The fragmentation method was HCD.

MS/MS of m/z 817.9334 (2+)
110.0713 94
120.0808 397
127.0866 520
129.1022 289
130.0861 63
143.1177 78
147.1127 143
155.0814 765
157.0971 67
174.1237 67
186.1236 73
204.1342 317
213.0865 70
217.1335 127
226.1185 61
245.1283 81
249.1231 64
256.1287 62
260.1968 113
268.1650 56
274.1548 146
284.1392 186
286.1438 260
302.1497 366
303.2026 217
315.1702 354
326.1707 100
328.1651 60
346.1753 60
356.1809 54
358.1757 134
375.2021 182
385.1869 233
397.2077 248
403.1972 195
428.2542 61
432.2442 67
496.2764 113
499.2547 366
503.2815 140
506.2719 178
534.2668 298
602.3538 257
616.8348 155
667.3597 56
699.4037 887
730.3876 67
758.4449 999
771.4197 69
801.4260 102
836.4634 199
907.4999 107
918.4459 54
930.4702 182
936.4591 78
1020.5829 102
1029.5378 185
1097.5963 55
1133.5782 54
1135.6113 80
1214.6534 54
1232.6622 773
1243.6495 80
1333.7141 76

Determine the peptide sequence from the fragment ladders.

Converting the precursor at m/z 817.9334 (2+) to neutral mass gives 1633.852 Da.

y series from the C-terminal end, starting value H2O + H+ (19.018):
y1 147.1127: +128.0949 = K
y2 204.1342: +57.0215 = G
y3 303.2026: +99.0684 = V
y4 432.2442: +129.0416 = E
y5 503.2815: +71.0373 = A
y6 602.3538: +99.0723 = V
y7 699.4037: +97.0499 = P
y8 836.4634: +137.0597 = H
y9 907.4999: +71.0365 = A
y10 1020.5829: +113.0830 = L/I
y11 1135.6113: +115.0284 = D
y12 1232.6622: +97.0509 = P
y13 1333.7141: +101.0519 = T
Last y ion to MH+: 301.15 = an unresolved gap

The b ions, taken from the N-terminus, build up from a proton (1.007):
b2 155.0814: +154.0741 = possibly G + P (order not shown)
b3 302.1497: +147.0683 = F
b4 403.1972: +101.0475 = T
b(n) 936.4591: +533.2619 = an unresolved gap

Together the steps give {154.0741}FTPDLAHPVAEVGK, with each open stretch written as its mass. Mass does not tell L from I, so L stands for either.

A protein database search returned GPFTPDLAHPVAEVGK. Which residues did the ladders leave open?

Gap 154.0741 -> GP (154.074)
Total: 1633.846 Da calculated, 1633.852 Da from the precursor.

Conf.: 99%
What each peak is: {"imm. H": 110.07, "imm. F": 120.08, "a2": 127.09, "y1-H2O": 129.10, "y1-NH3": 130.09, "y1": 147.11, "b2": 155.08, "internal-VG": 157.10, "y2-H2O": 186.12, "y2": 204.13, "internal-PD": 213.09, "internal-PF-CO": 217.13, "internal-PF": 245.13, "internal-FT": 249.12, "internal-PVA": 268.17, "a3": 274.15, "b3-H2O": 284.14, "b3": 302.15, "y3": 303.20, "internal-PDL": 326.17, "internal-PFT-H2O": 328.17, "internal-PFT": 346.18, "a4": 375.20, "b4-H2O": 385.19, "internal-PDLA": 397.21, "b4": 403.20, "y4": 432.24, "internal-PVAEV": 496.28, "y5": 503.28, "internal-PDLAH": 534.27, "y6": 602.35, "y12^2+": 616.83, "y13^2+": 667.36, "y7": 699.40, "y8": 836.46, "y9": 907.50, "b9-H2O": 918.45, "b9": 936.46, "y10": 1020.58, "y11": 1135.61, "y12-H2O": 1214.65, "y12": 1232.66, "y13": 1333.71}